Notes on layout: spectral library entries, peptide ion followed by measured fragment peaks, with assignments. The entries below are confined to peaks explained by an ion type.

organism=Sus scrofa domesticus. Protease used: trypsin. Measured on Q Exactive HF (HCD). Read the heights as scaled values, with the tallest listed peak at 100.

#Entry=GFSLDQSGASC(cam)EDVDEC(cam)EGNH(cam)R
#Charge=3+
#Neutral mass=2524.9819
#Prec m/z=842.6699
#M/Z,RA,label
1663.613,21,y13
1576.580,18,y12
1416.545,26,y11
1287.503,51,y10
1172.479,56,y9
1073.409,100,y8
1061.393,42,y18^2
1056.389,14,y8-NH3
1052.889,19,y18-NH3^2
995.374,51,y17-NH3^2
994.881,19,y17-H2O^2
958.380,79,y7
939.855,70,y16^2
931.344,26,y16-NH3^2
896.336,53,y15^2
867.828,21,y14^2
832.309,47,y13^2
829.339,50,y6
788.795,21,y12^2
669.306,25,y5
586.741,16,y9^2
540.264,64,y4
492.141,18,int SC(cam)ED
483.244,17,y3
405.108,23,int C(cam)ED
387.203,17,b4-H2O
369.199,30,y2
316.152,33,int SLD
292.130,72,b3
274.119,78,b3-H2O
244.093,28,int DQ
216.098,15,int QS
205.098,55,b2
201.124,26,int SL
177.103,92,a2
175.119,38,y1
Estimated confidence: 90%